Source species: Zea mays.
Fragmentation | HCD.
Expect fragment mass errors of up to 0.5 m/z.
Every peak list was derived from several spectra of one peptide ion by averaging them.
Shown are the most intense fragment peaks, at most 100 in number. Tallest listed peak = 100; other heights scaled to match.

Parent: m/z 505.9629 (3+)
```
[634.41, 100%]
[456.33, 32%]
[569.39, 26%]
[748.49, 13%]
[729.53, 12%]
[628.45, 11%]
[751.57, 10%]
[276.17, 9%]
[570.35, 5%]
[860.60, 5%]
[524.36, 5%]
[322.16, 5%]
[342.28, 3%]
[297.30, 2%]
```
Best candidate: RIDALSIIGTLSEK [0.90]
Calculated monoisotopic mass: 1514.8668 Da
Explained intensity: 89%
Cleavages seen: 5 of 13
Stretches of unproven order: R1-A4, G9-S12, E13-K14
Fragment ions: 276.17 y2, 456.33 b4, 569.39 b5, 570.35 b5 M+1, 628.45 a6, 634.41 y6, 729.53 y7-H2O, 751.57 b7-H2O, 860.60 y8